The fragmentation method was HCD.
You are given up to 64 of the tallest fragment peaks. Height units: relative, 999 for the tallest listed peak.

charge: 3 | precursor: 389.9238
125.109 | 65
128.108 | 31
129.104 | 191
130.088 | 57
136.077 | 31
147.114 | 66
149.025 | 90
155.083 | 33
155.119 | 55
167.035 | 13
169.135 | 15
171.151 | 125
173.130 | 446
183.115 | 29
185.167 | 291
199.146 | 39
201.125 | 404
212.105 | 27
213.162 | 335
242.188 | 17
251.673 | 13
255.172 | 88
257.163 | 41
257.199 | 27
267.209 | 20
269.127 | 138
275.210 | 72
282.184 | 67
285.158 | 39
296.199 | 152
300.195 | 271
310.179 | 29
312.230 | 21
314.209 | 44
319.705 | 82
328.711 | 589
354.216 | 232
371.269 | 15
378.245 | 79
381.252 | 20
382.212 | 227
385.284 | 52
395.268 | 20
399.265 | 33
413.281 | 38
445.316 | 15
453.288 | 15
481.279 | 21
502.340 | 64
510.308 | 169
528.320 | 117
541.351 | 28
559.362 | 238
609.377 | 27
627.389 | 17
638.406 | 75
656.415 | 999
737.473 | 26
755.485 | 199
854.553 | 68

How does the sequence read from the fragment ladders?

The neutral mass is 1166.750 Da for the 3+ precursor at m/z 389.9238.

The y-ion series, read from the C-terminus, with a start of 19.018 (water plus a proton):
y1 147.114: +128.096 = K
y2 275.210: +128.096 = K
y4 445.316: +170.106 = a gap that could be A + V, or G + L/I
y5 502.340: +57.024 = G
y6 559.362: +57.022 = G
y7 656.415: +97.053 = P
y8 755.485: +99.070 = V
y9 854.553: +99.068 = V
Gap from the last y ion to MH+: 313.20 = a gap that this step does not resolve

b ions in order from the N-terminus, measured from a proton (1.007):
b2 201.125: +200.118 = a gap that could be L/I + S, or T + V
b3 314.209: +113.084 = L/I
b4 413.281: +99.072 = V

Sequence with mass gaps: {200.118}LVVPGG{170.106}KK. I and L are not distinguished.

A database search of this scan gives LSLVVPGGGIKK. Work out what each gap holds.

- LS: calculated 200.116, observed 200.118
- GI: calculated 170.106, observed 170.106
Calculated mass 1166.739 Da; observed 1166.750 Da.

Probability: 0.99
Annotation:
mz,ion
129.104,y1-H2O
130.088,y1-NH3
147.114,y1
155.083,PG internal
171.151,VV-CO internal
173.130,a2
183.115,b2-H2O
185.167,LV-CO internal
199.146,VV internal
201.125,b2
212.105,PGG internal
213.162,LV internal
242.188,IK internal
251.673,y5^2+
257.199,y2-H2O
269.127,PGGG internal
275.210,y2
282.184,SLV-H2O internal
285.158,GGGI internal
296.199,b3-H2O
300.195,SLV internal
312.230,LVV internal
314.209,b3
328.711,y7^2+
371.269,y3-NH3
378.245,y8^2+
382.212,PGGGI internal
385.284,a4
395.268,b4-H2O
399.265,SLVV internal
413.281,b4
445.316,y4
502.340,y5
510.308,PGGGIK internal
559.362,y6
656.415,y7
755.485,y8
854.553,y9